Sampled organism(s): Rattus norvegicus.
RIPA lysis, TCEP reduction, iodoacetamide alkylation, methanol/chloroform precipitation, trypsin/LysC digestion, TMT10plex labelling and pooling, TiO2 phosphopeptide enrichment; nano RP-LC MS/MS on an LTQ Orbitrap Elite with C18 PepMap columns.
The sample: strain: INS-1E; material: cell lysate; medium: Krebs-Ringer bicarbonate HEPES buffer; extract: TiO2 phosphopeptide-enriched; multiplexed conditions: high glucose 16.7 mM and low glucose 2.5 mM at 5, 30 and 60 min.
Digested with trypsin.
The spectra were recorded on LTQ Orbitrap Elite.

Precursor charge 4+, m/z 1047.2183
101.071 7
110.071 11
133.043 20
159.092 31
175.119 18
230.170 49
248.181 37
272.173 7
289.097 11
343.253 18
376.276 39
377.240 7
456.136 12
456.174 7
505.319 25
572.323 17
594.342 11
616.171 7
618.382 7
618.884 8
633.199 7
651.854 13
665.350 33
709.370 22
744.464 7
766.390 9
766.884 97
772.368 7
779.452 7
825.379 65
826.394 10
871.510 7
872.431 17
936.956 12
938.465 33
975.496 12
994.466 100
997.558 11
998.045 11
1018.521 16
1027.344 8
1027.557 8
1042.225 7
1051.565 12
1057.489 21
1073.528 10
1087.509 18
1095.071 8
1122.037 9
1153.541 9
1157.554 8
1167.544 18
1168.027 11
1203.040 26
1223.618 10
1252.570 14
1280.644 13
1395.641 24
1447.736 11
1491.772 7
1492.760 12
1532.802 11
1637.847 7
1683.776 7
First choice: [TMT6plex]-IGGDGNSK[TMT6plex]DDDPNEDWC[Carbamidomethyl]AVC[Carbamidomethyl]QNGGDLLC[Carbamidomethyl]C[Carbamidomethyl]EK[TMT6plex] (90%)
Chemical formula: C162[13C]12H272N45[15N]3O63S4
Theoretical neutral mass: 4184.8752 Da
Share of listed intensity explained: 60%
Backbone bonds with an ion: 17 of 30
Protein's organism: Rattus norvegicus
Residues whose order the peaks leave open: G2-D4, G5-K8, P12-N13, C17-A18, C20-L26
Peak annotations:
101.071 7 <imm. Q>
110.071 11 <n/a>
133.043 20 <imm. C(cam)>
159.092 31 <imm. W>
175.119 18 <n/a>
230.170 49 <cleaved tag>
248.181 37 <n/a>
272.173 7 <n/a>
289.097 11 <int C[Carbamidomethyl]Q>
343.253 18 <b1>
376.276 39 <y1>
377.240 7 <n/a>
456.136 12 <n/a>
456.174 7 <int DPNE>
505.319 25 <y2>
572.323 17 <b4>
594.342 11 <b8++>
616.171 7 <n/a>
618.382 7 <n/a>
618.884 8 <n/a>
633.199 7 <n/a>
651.854 13 <b9++>
665.350 33 <y3>
709.370 22 <b10++>
744.464 7 <n/a>
766.390 9 <n/a>
766.884 97 <b11++>
772.368 7 <n/a>
779.452 7 <n/a>
825.379 65 <y4>
826.394 10 <n/a>
871.510 7 <n/a>
872.431 17 <b13++>
936.956 12 <b14++>
938.465 33 <y5>
975.496 12 <n/a>
994.466 100 <b15++>
997.558 11 <n/a>
998.045 11 <n/a>
1018.521 16 <n/a>
1027.344 8 <n/a>
1027.557 8 <n/a>
1042.225 7 <n/a>
1051.565 12 <n/a>
1057.489 21 <n/a>
1073.528 10 <n/a>
1087.509 18 <b16++>
1095.071 8 <n/a>
1122.037 9 <n/a>
1153.541 9 <n/a>
1157.554 8 <n/a>
1167.544 18 <n/a>
1168.027 11 <n/a>
1203.040 26 <b18++>
1223.618 10 <n/a>
1252.570 14 <b19++>
1280.644 13 <n/a>
1395.641 24 <n/a>
1447.736 11 <n/a>
1491.772 7 <n/a>
1492.760 12 <n/a>
1532.802 11 <n/a>
1637.847 7 <n/a>
1683.776 7 <n/a>